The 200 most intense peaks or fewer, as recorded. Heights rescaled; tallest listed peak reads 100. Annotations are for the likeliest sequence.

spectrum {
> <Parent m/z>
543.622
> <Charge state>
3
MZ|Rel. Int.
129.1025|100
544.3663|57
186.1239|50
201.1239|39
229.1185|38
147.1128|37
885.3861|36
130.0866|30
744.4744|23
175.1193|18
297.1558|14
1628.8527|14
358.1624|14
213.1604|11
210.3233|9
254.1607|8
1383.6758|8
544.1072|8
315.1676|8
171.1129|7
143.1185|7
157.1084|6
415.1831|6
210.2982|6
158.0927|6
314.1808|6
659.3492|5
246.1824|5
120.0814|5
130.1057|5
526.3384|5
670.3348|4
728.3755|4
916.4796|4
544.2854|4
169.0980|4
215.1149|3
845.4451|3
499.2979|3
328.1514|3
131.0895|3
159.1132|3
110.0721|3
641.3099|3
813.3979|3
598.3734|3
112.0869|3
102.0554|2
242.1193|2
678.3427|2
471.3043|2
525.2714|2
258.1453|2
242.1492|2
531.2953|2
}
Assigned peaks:
* 147.1128 = y1 +K
* 246.1824 = y2 +V
* 744.4744 = y6
* 254.1607 = b2 +RP
* 641.3099 = b5 +WSN
* 885.3861 = b7 +ED
* 1383.6758 = b11
* 129.1025 = y1-H2O
* 130.0866 = y1-NH3
* 728.3755 = y12-NH3++
* 1628.8527 = parent
* 358.1624 = internal EDL
* 499.2979 = internal LRQT
* 102.0554 = immonium E
* 112.0869 = immonium R-NH3
* 130.1057 = y1-H2O isotope
* 131.0895 = y1-NH3 isotope
Peptide candidates:
1. RPWSNEDLRQTVK - very likely
Chemical formula: C70H113N23O22
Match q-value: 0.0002
Organism: Bacillus subtilis

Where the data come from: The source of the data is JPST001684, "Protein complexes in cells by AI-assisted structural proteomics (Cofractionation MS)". Sample source (organism): Bacillus subtilis subsp. subtilis str. 168. Conditions of this sample: strain: 168. The sample was digested using trypsin. Instrument = Q Exactive.